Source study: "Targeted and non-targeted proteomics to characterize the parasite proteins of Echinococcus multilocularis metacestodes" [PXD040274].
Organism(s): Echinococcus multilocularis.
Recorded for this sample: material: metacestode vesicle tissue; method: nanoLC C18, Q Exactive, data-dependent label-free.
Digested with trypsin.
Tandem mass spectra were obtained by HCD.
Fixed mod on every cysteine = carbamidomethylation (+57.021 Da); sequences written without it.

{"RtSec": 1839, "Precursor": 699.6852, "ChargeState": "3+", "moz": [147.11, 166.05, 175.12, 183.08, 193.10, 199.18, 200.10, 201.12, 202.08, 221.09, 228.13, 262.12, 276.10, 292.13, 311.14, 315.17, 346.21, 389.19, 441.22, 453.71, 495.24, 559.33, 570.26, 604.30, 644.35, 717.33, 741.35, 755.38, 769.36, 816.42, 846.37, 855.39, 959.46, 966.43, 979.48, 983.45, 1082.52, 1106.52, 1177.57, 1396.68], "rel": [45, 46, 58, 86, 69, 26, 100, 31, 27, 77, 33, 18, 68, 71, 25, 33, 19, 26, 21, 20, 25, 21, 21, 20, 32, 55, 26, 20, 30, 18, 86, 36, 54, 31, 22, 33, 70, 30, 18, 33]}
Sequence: AQSGMLLSNIVQNHEEAQK
Confidence: high
Modified residues: none
Calculated monoisotopic mass: 2096.0321 Da
Precursor error: +0.8 ppm
Intensity explained: 41%
Species: Echinococcus multilocularis
Precursor neutral mass: 2096.034 Da
Order not fixed by the main ion series: A1-Q2, S3-L6, S8-I10, A17-Q18
Labelled peaks: 147.11 y1; 183.08 b2-17; 200.10 b2; 276.10 int. SGM; 315.17 int. LSN; 346.21 y3; 389.19 int. SGML; 604.30 y5; 741.35 y6; 755.38 y13(2+); 855.39 y7; 966.43 y8-17; 983.45 y8; 1082.52 y9; 1396.68 y12